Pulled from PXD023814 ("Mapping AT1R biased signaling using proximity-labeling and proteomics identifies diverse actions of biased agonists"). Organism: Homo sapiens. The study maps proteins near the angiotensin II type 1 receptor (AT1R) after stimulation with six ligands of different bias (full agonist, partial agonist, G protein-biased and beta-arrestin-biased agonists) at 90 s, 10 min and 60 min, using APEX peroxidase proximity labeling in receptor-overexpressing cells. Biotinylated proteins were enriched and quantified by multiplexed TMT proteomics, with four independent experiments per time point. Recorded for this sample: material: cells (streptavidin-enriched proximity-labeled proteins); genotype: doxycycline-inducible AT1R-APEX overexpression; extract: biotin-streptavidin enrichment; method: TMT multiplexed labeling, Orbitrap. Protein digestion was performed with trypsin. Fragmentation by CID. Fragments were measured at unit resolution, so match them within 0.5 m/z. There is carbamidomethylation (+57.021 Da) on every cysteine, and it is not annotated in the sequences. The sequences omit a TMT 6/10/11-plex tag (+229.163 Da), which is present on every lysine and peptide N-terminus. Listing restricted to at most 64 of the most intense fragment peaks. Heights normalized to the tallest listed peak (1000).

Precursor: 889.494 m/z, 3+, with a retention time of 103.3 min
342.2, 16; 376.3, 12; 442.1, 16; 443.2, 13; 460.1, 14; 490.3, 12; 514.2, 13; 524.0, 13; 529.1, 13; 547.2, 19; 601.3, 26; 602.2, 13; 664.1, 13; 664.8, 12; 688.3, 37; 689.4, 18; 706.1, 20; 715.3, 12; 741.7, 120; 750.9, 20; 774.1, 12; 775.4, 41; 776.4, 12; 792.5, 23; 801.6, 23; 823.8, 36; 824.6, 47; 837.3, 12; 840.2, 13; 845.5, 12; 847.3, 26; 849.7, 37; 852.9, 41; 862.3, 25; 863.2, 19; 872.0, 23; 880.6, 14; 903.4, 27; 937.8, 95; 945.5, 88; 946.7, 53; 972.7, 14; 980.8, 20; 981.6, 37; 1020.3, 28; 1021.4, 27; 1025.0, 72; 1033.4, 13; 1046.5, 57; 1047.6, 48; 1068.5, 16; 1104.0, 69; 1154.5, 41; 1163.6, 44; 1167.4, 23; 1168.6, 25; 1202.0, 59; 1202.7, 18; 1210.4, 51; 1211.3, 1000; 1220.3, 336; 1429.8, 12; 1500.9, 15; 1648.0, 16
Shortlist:
#1 FLWGIVTPLATAFGTSSSSATLPL | 99%
Calculated mass: 2665.4570 Da | Intensity explained: 21% | Bond coverage: 8 of 23 | Protein: Neutral amino acid transporter B(0) (SLC1A5, Q15758) | Neutral mass: 2665.460 Da | Order not shown by the fragments: F1-V6, P8-A12, G14-S16, S19-T21, L22-L24
Fragment ions:
ion	m/z
b12-H2O++	741.7
b16-H2O++	937.8
b6	945.5
b7	1046.5
b7 13C	1047.6
b21++	1163.6
y8	775.4
y7	688.3
b13++	823.8
y6	601.3
y12	1167.4
y7 13C	689.4
y6 13C	602.2
y8 13C	776.4